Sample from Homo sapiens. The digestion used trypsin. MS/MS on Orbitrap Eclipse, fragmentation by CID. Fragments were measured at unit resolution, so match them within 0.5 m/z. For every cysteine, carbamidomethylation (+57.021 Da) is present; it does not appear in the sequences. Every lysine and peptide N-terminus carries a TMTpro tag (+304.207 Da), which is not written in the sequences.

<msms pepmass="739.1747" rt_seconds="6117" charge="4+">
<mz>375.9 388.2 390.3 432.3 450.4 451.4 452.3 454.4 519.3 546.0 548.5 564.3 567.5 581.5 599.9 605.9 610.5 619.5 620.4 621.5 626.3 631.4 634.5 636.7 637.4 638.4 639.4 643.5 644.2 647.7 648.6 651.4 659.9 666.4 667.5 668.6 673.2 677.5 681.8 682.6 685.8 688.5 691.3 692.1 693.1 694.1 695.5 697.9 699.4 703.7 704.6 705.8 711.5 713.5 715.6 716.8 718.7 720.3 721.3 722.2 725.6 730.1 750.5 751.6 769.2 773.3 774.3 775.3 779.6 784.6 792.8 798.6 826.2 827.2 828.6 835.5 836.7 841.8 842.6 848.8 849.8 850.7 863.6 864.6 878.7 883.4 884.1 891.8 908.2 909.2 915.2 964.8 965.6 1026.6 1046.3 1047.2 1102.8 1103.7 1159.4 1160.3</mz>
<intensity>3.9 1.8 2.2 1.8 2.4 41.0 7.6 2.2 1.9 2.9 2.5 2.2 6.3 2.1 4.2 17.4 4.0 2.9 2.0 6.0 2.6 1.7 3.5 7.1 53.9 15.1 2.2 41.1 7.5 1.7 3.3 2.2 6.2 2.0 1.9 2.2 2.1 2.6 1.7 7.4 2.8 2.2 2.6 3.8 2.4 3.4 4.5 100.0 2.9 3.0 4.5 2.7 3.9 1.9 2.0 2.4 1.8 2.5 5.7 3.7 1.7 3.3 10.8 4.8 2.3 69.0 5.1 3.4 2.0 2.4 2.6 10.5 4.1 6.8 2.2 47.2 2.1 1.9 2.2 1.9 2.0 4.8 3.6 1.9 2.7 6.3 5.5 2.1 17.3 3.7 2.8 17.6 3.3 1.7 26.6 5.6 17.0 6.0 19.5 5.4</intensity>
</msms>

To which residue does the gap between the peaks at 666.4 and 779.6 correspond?
The spacing comes out at 113.2. That corresponds to leucine or isoleucine (L/I), residue mass 113.1.

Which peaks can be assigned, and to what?
y1 451.4, y1 13C 452.3, y2 637.4, b3 666.4, y3 750.5, y3 13C 751.6, b4 779.6, y4 863.6, y4 13C 864.6, b10 2+ 908.2, b11 2+ 964.8, b12 2+ 1046.3, b13 2+ 1102.8, b14 2+ 1159.4

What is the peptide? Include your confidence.
LTFLEEDDKDLYILWK - secure

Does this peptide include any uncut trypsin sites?
The peptide has 1, after K9.

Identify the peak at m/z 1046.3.
That peak, m/z 1046.3, is b12 2+: the first 12 residues (LTFLEEDDKDLY), charge 2+.